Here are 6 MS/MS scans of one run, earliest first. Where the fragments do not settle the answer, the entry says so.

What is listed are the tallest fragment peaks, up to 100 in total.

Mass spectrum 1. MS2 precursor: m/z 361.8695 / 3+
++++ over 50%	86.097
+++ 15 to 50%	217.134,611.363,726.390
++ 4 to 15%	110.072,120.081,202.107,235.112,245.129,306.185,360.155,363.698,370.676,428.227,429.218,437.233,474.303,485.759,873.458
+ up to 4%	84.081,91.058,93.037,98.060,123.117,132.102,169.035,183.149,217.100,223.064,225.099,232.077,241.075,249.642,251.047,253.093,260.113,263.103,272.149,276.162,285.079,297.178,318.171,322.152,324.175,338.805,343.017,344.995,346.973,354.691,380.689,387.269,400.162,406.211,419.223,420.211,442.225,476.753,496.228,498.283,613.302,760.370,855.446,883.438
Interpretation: LPFDHSRVI, probability 99%
PTMs: none
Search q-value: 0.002
What each peak is:
* 86.097 = imm(L/I)
* 110.072 = imm(H)
* 120.081 = imm(F)
* 132.102 = y(1)
* 183.149 = a(2)
* 217.134 = internal PF-CO
* 225.099 = internal HS
* 245.129 = internal PF
* 253.093 = internal DH
* 263.103 = internal FD
* 297.178 = y(5)-H2O²⁺
* 306.185 = y(5)²⁺
* 324.175 = y(8)³⁺
* 354.691 = y(6)-H2O²⁺
* 360.155 = internal PFD
* 363.698 = y(6)²⁺
* 387.269 = y(3)
* 400.162 = internal FDH
* 428.227 = y(7)-H2O²⁺
* 437.233 = y(7)²⁺
* 474.303 = y(4)
* 476.753 = b(8)²⁺
* 485.759 = y(8)²⁺
* 496.228 = internal DHSR
* 611.363 = y(5)
* 726.390 = y(6)
* 855.446 = y(7)-H2O
* 873.458 = y(7)

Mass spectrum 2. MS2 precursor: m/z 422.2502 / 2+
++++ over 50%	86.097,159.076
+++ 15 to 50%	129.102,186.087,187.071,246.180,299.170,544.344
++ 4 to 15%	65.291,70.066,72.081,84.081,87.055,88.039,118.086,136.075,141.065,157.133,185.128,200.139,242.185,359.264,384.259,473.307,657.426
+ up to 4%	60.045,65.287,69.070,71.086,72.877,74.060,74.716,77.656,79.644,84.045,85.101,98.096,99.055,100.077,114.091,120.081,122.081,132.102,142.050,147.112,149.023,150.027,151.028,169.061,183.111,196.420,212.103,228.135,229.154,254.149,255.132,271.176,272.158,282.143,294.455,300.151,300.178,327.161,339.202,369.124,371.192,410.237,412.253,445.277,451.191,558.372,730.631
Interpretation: DALANLKV, probability 99%
PTMs: none
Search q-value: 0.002
What each peak is:
* 72.081 = imm(V)
* 84.081 = imm(K-NH3)
* 86.097 = imm(L/I)
* 87.055 = imm(N)
* 88.039 = a(1)
* 100.077 = y(1)-H2O
* 118.086 = y(1)
* 157.133 = internal AL-CO
* 159.076 = a(2)
* 169.061 = b(2)-H2O
* 185.128 = internal AL
* 186.087 = internal AN
* 187.071 = b(2)
* 200.139 = internal NL-CO
* 228.135 = internal NL
* 229.154 = y(2)-NH3
* 242.185 = internal LK
* 246.180 = y(2)
* 272.158 = a(3)
* 282.143 = b(3)-H2O
* 299.170 = internal LAN
* 300.151 = b(3)
* 359.264 = y(3)
* 371.192 = b(4)
* 412.253 = internal LANL
* 473.307 = y(4)
* 544.344 = y(5)
* 657.426 = y(6)

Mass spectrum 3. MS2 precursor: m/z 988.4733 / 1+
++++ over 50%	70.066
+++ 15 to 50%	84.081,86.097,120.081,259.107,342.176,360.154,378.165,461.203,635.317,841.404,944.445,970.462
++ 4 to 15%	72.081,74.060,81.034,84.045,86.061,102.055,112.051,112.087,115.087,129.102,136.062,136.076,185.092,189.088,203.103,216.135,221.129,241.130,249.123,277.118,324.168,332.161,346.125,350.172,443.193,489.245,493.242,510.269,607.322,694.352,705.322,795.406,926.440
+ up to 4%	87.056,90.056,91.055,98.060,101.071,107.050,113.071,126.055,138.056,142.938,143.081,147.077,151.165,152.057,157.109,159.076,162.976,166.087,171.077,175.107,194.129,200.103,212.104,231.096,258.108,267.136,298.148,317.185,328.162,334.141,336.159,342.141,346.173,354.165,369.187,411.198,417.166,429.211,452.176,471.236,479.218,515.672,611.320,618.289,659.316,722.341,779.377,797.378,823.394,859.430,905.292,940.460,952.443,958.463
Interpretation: [+42.0106]-SFTTRSTF, probability 99%
PTMs: acetylation on the N-terminus
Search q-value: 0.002
What each peak is:
* 74.060 = imm(T)
* 102.055 = a(1)
* 112.087 = imm(R-NH3)
* 120.081 = imm(F)
* 166.087 = y(1)
* 249.123 = a(2)
* 267.136 = y(2)
* 277.118 = b(2)
* 350.172 = a(3)
* 354.165 = y(3)
* 378.165 = b(3)
* 461.203 = b(4)-H2O
* 479.218 = b(4)
* 493.242 = y(4)-NH3
* 510.269 = y(4)
* 607.322 = a(5)
* 611.320 = y(5)
* 618.289 = b(5)-NH3
* 635.317 = b(5)
* 694.352 = y(6)-H2O
* 705.322 = b(6)-NH3
* 722.341 = b(6)
* 795.406 = a(7)
* 823.394 = b(7)
* 859.430 = y(7)
* 970.462 = p-H2O

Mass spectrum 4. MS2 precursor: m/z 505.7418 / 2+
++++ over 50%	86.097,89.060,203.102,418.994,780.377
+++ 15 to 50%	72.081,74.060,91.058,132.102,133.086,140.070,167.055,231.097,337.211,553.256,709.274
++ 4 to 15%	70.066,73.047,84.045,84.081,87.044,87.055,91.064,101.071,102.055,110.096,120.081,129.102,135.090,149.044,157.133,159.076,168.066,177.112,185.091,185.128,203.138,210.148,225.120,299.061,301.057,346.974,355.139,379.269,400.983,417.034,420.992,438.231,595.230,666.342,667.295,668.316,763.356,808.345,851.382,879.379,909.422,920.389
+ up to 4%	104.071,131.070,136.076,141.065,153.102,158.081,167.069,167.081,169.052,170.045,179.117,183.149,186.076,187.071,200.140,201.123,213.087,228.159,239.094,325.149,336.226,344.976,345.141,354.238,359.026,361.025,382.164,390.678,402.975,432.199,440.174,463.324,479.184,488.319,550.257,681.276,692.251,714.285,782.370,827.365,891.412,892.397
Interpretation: TENFASQTL, probability 80%; else another sequence or form, probability 20%
What each peak is:
* 74.060 = a(1)
* 84.045 = imm(E-H2O)
* 86.097 = imm(L/I)
* 87.055 = imm(N)
* 101.071 = imm(Q)
* 102.055 = imm(E)
* 120.081 = imm(F)
* 132.102 = y(1)
* 203.102 = a(2)
* 213.087 = b(2)-H2O
* 231.097 = b(2)
* 345.141 = b(3)
* 666.342 = y(6)
* 763.356 = y(7)-NH3
* 780.377 = y(7)
* 851.382 = a(8)
* 879.379 = b(8)
* 891.412 = y(8)-H2O
* 892.397 = y(8)-NH3
* 909.422 = y(8)

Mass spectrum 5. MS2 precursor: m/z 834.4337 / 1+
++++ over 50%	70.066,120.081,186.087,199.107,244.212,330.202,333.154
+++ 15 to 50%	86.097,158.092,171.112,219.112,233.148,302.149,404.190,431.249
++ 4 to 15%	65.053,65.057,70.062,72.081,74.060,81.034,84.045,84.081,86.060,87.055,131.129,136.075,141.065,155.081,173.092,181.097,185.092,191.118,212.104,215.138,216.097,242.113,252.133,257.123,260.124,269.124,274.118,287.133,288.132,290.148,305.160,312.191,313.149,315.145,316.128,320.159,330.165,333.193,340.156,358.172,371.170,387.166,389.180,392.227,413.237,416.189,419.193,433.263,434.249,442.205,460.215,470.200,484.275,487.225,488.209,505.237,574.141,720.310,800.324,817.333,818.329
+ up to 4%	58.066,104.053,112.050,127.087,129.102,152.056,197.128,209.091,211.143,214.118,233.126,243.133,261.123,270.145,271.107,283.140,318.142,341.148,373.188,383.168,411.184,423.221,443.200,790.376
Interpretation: NAFATPTI, probability 99%
PTMs: none
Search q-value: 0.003
What each peak is:
* 70.066 = imm(P)
* 74.060 = imm(T)
* 86.097 = imm(L/I)
* 87.055 = a(1)
* 120.081 = imm(F)
* 155.081 = internal AT-H2O
* 158.092 = a(2)
* 171.112 = internal TP-CO
* 173.092 = internal AT
* 181.097 = internal TP-H2O
* 186.087 = b(2)
* 191.118 = internal AF-CO
* 199.107 = internal TP
* 215.138 = y(2)-H2O
* 219.112 = internal AF
* 233.148 = y(2)
* 252.133 = internal ATP-H2O
* 270.145 = internal ATP
* 290.148 = internal AFA
* 302.149 = internal FAT-H2O
* 305.160 = a(3)
* 312.191 = y(3)-H2O
* 320.159 = internal FAT
* 330.202 = y(3)
* 333.154 = b(3)
* 387.166 = b(4)-NH3
* 404.190 = b(4)
* 413.237 = y(4)-H2O
* 431.249 = y(4)
* 484.275 = y(5)-H2O
* 487.225 = b(5)-H2O
* 488.209 = b(5)-NH3
* 505.237 = b(5)

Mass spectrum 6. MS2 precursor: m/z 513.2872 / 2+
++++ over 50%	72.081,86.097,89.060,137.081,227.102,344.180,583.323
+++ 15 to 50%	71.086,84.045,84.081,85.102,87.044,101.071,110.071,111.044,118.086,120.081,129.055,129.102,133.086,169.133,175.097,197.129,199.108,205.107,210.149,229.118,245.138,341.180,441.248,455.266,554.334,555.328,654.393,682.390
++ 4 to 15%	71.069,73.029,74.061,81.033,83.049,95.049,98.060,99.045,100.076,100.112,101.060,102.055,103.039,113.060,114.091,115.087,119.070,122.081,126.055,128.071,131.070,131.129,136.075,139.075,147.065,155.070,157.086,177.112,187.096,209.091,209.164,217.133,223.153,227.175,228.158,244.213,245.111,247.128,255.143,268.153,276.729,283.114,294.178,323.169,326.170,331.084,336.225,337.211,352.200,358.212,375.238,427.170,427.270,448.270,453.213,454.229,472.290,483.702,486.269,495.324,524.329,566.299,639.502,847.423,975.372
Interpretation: VPPFLQPEV, probability 99%
PTMs: none
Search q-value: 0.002
What each peak is:
* 72.081 = imm(V)
* 84.045 = imm(E-H2O)
* 86.097 = imm(L/I)
* 100.076 = y(1)-H2O
* 101.071 = imm(Q)
* 102.055 = imm(E)
* 118.086 = y(1)
* 120.081 = imm(F)
* 169.133 = a(2)
* 197.129 = b(2)
* 229.118 = y(2)-H2O
* 247.128 = y(2)
* 294.178 = b(3)
* 326.170 = y(3)-H2O
* 344.180 = y(3)
* 358.212 = internal PFL
* 441.248 = b(4)
* 454.229 = y(4)-H2O
* 455.266 = internal PPFL
* 486.269 = internal PFLQ
* 554.334 = b(5)
* 583.323 = internal PPFLQ
* 654.393 = a(6)
* 682.390 = b(6)

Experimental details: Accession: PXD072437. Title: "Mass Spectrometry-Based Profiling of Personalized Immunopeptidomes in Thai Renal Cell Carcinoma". Sample organism: Homo sapiens. The sample: material: kidney tumour tissue; clinical group: renal cell carcinoma; extract: HLA class I immunopeptides (W6/32 immunoprecipitation); fraction: 3. Peptides analyzed as is, no protease digest. The mass spectrometer was Q Exactive HF.